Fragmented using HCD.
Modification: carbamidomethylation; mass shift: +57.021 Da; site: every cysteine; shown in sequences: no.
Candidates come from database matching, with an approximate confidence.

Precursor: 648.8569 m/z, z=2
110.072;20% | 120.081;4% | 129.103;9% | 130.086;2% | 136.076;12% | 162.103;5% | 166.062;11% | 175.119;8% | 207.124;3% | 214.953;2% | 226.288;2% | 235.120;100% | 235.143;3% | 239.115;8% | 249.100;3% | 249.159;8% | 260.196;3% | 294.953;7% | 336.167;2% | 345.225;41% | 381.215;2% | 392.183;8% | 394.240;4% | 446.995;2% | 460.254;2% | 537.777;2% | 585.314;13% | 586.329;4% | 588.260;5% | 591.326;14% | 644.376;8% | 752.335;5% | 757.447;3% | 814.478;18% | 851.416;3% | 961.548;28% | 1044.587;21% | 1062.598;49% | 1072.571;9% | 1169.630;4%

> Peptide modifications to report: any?
No modifications to list.

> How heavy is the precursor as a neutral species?
1295.699 Da, i.e. (m/z − 1.00728) × 2.

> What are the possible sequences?
PHTFGLIADLGR - confident

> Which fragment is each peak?
mz,ion
110.07,immonium H
120.08,immonium F
175.12,y1
207.12,a2
235.12,b2
239.12,internal HT
336.17,b3
345.23,y3
460.25,y4
591.33,y11-H2O^2+
644.38,y6
814.48,y8
961.55,y9
1044.59,y10-H2O
1062.60,y10

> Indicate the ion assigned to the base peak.
m/z 235.120 is b2: the first 2 residues (PH), charge 1+.

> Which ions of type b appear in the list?
b2 and b3.

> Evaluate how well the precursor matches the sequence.
Since the calculated m/z is 648.8566, the error works out to +0.5 ppm.